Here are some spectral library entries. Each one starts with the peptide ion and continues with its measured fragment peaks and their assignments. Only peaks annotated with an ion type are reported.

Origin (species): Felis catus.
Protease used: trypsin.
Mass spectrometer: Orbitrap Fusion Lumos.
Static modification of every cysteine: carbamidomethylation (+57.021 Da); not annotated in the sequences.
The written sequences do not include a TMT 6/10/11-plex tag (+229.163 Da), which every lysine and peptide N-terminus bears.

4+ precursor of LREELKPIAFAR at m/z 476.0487
102.054 19 imm. E
120.080 34 imm. F
158.092 17 y1-NH3
175.118 51 y1
230.169 100 tag ion
343.253 19 b1
379.222 22 b4++
393.223 11 y3
464.259 36 y4
479.978 18 b8+++
503.656 50 b9+++
516.329 16 y7++
552.678 31 b10+++
572.872 29 y8++
577.343 18 y5
605.880 33 b6-NH3++
611.368 16 b3-NH3
637.396 14 y9++
674.396 68 y6
740.415 22 b4-NH3
754.980 12 b9++
853.499 9 b5-NH3
Est. probability: 99%

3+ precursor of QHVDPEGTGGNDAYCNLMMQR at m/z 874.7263
136.075 4 imm. Y
175.118 13 y1
199.106 7 int. PE-CO
227.101 8 int. PE
230.169 12 tag ion
248.146 5 b2++
275.079 3 int. CN
284.123 6 int. PEG
286.150 4 y2-NH3
303.177 8 y2
352.160 4 int. HVD
355.194 42 b4++
358.227 22 b1
388.164 3 int. CNL
403.720 4 b5++
417.190 4 y3-NH3
434.217 12 y3
467.291 6 a2
468.240 9 b6++
495.286 36 b2
496.751 8 b7++
538.270 10 b8-H2O++
565.256 21 y4
566.358 8 a3
566.781 6 b9-H2O++
575.786 4 b9++
594.354 27 b3
604.298 5 b10++
661.321 3 b11++
678.340 10 y5
709.381 100 b4
709.826 6 b12-H2O++
718.833 17 b12++
745.841 5 b13-NH3++
754.352 6 b13++
775.358 5 y6-NH3
792.383 17 y6
907.484 5 a6
935.473 12 b6
952.412 39 y7
992.497 4 b7
1075.534 5 b8-H2O
1093.540 3 b8
1115.475 36 y8
1186.513 21 y9
1301.538 9 y10
1415.587 5 y11
1472.613 4 y12
1529.622 7 y13
Est. probability: 99%

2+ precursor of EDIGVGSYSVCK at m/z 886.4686
230.169 100 tag ion
359.213 19 b1
376.273 39 y1
474.238 94 b2
536.305 42 y2
587.321 22 b3
635.372 32 y3
644.346 42 b4
722.399 30 y4
743.407 20 b5
877.457 28 p-H2O++
1029.518 66 y7
1128.584 15 y8
1137.553 26 b9
1185.610 37 y9
1298.700 19 y10
Est. probability: 99%